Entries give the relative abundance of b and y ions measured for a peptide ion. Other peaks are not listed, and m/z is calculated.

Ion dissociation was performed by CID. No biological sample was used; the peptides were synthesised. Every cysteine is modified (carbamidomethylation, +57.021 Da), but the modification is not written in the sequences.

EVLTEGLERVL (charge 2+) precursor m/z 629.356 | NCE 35
229.118 | 5% b2
231.170 | 8% y2
342.202 | 4% b3
387.271 | 19% y3
408.235 | 2% y7++
443.250 | 4% b4
458.759 | 4% y8++
514.275 | 100% b9++
516.314 | 37% y4
563.809 | 64% b10++
564.835 | 38% y10++
572.293 | 13% b5
686.420 | 38% y6
742.398 | 6% b7
815.462 | 15% y7
871.441 | 14% b8
916.510 | 20% y8
1027.542 | 28% b9
1029.594 | 10% y9
1126.610 | 6% b10

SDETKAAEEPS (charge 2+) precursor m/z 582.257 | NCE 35
203.103 | 50% y2
332.145 | 16% y3
433.157 | 7% b4
461.188 | 9% y4
481.227 | 5% y9++
529.735 | 19% b10++
532.225 | 5% y5
561.251 | 9% b5
603.262 | 10% y6
632.289 | 6% b6
703.326 | 21% b7
731.357 | 6% y7
832.405 | 49% y8
961.447 | 100% y9

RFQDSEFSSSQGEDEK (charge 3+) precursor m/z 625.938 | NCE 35
276.155 | 11% y2
317.651 | 6% b5++
382.172 | 6% b6++
391.182 | 19% y3
396.672 | 6% y7++
440.188 | 17% y8++
455.706 | 11% b7++
483.704 | 25% y9++
499.222 | 42% b8++
520.225 | 14% y4
542.738 | 8% b9++
547.262 | 14% b4
557.238 | 28% y10++
577.246 | 100% y5
586.254 | 14% b10++
634.294 | 3% b5
650.284 | 58% b11++
665.276 | 6% y12++
678.794 | 28% b12++
705.305 | 22% y6
743.316 | 42% b13++
763.337 | 39% b6
792.337 | 28% y7
800.829 | 17% b14++
860.353 | 8% y15++
865.350 | 33% b15++
879.369 | 25% y8
910.405 | 19% b7
966.401 | 14% y9
997.437 | 11% b8

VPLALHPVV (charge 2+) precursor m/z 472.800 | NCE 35
197.128 | 10% b2
282.679 | 2% y5++
310.213 | 3% b3
314.207 | 12% y3
364.726 | 14% b7++
374.739 | 3% y7++
381.250 | 3% b4
414.261 | 48% b8++
423.266 | 100% y8++
451.266 | 3% y4
494.334 | 2% b5
564.350 | 6% y5
631.393 | 17% b6
635.388 | 11% y6
728.445 | 1% b7
748.472 | 18% y7
827.514 | 2% b8
845.524 | 5% y8